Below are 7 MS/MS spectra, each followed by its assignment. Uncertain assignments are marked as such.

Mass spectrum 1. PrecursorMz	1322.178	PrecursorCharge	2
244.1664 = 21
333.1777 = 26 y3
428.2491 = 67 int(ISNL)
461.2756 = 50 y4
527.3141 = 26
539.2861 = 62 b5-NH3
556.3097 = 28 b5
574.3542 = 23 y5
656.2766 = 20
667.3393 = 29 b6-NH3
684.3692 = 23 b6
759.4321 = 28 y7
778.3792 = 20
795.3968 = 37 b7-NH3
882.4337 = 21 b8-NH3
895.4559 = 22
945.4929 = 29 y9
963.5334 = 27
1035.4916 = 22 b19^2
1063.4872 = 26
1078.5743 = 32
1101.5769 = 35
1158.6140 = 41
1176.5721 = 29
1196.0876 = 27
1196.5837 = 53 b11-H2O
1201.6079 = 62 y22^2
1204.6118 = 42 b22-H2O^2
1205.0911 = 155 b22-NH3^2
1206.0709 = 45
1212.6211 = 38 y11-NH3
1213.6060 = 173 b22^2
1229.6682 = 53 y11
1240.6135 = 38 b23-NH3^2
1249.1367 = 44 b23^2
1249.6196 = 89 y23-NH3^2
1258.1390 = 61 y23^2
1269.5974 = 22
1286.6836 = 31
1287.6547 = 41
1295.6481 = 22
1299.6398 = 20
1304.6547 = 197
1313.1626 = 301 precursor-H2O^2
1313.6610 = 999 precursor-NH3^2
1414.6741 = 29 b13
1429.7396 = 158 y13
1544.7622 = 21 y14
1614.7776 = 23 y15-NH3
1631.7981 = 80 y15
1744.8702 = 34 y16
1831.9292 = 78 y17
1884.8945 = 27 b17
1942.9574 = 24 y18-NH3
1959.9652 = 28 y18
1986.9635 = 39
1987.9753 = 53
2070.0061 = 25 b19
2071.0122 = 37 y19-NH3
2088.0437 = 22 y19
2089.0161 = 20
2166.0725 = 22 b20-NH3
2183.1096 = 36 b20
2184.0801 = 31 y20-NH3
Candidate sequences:
* QISNLQQSISDAEQRGENALKDAK (99%)
Molecular formula: C108H183N35O42
Theoretical neutral mass: 2642.3260 Da
Explained intensity: 80%
Backbone bonds with an ion: 17 of 23
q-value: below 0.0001
Organism: Homo sapiens

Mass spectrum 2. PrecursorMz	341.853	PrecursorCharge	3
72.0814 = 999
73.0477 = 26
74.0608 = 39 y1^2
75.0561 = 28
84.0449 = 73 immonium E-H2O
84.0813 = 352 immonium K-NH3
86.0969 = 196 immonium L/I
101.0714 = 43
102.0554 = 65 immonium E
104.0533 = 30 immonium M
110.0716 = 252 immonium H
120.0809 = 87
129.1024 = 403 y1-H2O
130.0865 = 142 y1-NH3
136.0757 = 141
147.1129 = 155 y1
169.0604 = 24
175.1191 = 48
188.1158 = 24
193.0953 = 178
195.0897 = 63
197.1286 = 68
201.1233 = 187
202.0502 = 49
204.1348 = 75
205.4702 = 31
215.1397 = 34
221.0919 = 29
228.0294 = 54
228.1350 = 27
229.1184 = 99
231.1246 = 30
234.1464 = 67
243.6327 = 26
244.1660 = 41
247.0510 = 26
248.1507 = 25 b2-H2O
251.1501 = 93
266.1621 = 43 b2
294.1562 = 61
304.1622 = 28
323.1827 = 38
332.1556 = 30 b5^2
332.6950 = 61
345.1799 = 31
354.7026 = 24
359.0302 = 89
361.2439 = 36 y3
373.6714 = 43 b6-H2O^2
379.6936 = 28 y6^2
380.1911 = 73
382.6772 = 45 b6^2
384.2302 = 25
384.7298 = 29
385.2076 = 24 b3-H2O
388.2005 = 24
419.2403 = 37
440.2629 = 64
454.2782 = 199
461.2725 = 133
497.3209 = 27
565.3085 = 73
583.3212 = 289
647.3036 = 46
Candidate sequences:
* HKHEMTLK (90%)
Molecular formula: C44H74N14O12S
Theoretical neutral mass: 1022.5331 Da
Explained intensity: 33%
Backbone bonds with an ion: 4 of 7
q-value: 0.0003

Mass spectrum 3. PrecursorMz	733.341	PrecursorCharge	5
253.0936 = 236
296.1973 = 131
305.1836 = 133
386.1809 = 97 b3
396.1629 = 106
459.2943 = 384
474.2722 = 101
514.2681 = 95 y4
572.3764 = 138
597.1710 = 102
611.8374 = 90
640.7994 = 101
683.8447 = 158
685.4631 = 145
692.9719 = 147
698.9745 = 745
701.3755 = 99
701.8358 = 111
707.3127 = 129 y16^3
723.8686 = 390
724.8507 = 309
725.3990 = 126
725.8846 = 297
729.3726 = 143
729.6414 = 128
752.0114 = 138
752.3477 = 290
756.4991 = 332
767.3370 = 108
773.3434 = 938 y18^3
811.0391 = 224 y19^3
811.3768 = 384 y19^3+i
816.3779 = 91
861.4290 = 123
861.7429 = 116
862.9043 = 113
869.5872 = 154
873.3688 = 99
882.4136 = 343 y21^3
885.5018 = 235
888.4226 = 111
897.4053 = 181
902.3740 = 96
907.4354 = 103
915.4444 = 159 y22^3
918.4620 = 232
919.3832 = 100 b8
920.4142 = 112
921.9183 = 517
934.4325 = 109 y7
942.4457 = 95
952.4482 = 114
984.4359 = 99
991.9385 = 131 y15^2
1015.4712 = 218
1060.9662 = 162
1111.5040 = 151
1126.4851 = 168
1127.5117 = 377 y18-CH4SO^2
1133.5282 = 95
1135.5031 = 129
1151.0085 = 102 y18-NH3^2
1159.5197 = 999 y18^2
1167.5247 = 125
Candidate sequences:
* AQWGSNM(ox)QVTLIPTHDSEVM(ox)REWYQETHEK (90%)
Molecular formula: C158H236N44O53S2
Theoretical neutral mass: 3661.6566 Da
Explained intensity: 32%
Backbone bonds with an ion: 9 of 29
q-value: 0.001
Organism: Homo sapiens

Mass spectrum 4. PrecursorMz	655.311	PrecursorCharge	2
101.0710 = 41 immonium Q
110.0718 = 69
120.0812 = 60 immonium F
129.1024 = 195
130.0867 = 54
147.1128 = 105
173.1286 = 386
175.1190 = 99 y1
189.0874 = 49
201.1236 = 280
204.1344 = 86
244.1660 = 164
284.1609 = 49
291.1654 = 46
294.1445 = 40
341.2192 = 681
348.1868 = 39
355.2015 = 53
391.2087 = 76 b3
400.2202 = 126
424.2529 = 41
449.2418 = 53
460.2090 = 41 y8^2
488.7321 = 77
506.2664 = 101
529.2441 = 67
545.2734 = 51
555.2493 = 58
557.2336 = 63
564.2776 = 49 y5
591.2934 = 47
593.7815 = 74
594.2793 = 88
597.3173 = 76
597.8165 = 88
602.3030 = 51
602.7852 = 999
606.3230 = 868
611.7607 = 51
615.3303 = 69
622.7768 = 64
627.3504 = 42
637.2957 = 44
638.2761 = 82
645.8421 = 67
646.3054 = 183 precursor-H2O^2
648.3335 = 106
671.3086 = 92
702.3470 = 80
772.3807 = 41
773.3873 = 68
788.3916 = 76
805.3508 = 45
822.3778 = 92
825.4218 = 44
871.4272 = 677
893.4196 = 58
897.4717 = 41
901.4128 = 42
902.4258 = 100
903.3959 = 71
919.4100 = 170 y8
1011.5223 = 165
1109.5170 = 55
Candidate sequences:
* FSRPEESSQSR (60%)
* YARC(cam)IHTNM(ox)K (10%)
* anything else (30%)

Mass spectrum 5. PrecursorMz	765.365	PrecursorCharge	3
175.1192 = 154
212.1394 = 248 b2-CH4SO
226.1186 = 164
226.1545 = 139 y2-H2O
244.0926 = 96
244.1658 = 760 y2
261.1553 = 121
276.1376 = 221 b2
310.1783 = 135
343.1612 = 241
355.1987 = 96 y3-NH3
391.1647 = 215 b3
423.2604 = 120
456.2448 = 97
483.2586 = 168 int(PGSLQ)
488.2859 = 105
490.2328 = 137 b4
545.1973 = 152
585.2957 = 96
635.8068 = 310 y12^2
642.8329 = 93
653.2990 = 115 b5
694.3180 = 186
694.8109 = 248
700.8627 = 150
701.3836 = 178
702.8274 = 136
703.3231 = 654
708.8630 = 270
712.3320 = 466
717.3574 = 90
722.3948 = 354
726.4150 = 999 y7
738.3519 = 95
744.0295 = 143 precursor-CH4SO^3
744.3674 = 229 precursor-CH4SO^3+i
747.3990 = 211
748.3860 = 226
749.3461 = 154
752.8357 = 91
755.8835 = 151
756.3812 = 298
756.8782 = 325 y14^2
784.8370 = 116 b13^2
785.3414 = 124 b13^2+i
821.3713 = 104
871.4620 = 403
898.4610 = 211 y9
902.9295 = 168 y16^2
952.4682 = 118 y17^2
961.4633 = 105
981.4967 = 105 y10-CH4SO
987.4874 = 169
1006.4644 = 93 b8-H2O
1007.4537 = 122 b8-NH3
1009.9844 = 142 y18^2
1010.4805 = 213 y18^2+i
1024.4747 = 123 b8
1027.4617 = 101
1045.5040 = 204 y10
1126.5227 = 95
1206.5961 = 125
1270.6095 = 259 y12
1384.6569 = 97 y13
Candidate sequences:
* M(ox)KDVYEKNPQM(ox)GDPGSLQPK (99%)
Molecular formula: C97H156N26O34S2
Theoretical neutral mass: 2293.0719 Da
Explained intensity: 48%
Backbone bonds with an ion: 11 of 19
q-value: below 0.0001
Organism: Homo sapiens

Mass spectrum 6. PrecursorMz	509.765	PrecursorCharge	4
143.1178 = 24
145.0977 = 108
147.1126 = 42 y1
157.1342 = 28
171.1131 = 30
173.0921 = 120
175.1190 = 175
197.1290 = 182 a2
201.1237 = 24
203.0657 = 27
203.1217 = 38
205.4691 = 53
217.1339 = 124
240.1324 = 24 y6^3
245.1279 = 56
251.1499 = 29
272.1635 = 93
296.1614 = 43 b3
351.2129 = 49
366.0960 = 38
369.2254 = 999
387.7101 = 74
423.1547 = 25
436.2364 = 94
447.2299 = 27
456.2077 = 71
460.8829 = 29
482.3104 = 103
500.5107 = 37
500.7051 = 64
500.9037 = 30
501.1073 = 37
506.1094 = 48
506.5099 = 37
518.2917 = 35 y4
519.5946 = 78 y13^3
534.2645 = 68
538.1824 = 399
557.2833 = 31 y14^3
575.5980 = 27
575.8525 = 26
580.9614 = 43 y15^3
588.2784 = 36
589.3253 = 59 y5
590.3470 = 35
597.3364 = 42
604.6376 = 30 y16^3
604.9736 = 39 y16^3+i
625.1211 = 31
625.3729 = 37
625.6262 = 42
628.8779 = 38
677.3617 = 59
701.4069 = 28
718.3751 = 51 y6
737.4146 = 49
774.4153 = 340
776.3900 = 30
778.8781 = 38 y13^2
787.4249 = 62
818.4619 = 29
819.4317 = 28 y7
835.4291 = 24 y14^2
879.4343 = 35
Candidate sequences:
* (pyro)-QIAAIHKDLEDTEANKEK (90%)
Molecular formula: C87H142N24O32
Theoretical neutral mass: 2035.0222 Da
Explained intensity: 15%
Backbone bonds with an ion: 9 of 17
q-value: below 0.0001
Organism: Homo sapiens

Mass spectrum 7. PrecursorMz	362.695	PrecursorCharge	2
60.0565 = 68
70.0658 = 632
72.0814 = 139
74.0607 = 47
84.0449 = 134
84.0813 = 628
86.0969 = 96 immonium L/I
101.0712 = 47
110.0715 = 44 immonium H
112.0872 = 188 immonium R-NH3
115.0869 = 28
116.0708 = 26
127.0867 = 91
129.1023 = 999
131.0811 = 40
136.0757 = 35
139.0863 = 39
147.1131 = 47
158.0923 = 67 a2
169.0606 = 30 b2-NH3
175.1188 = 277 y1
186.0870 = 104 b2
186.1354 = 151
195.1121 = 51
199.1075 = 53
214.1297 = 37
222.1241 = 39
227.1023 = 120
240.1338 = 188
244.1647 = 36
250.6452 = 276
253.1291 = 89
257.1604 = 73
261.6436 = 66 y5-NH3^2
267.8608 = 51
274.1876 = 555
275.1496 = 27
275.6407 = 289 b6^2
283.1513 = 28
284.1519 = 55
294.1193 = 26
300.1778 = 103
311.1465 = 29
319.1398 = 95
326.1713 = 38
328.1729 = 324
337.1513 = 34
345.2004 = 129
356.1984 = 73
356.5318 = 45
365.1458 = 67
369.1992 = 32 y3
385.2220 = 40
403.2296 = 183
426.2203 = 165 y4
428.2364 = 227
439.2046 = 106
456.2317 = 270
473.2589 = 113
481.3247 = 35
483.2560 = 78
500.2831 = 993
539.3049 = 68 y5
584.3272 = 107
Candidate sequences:
* ANIGGHR (90%)
Molecular formula: C29H49N13O9
Theoretical neutral mass: 723.3776 Da
Explained intensity: 15%
Backbone bonds with an ion: 4 of 6
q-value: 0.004
Organism: Homo sapiens

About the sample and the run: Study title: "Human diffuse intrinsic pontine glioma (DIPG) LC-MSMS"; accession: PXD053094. Taxon: Homo sapiens. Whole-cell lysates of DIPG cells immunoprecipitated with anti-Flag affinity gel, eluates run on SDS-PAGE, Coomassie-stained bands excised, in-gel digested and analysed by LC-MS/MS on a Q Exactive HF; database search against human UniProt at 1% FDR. The sample: material: anti-Flag immunoprecipitate from whole-cell lysate; extract: Flag affinity pull-down, SDS-PAGE gel bands. Enzyme used for proteolysis: trypsin. For these measurements the instrument was Q Exactive HF and fragmentation was done by HCD.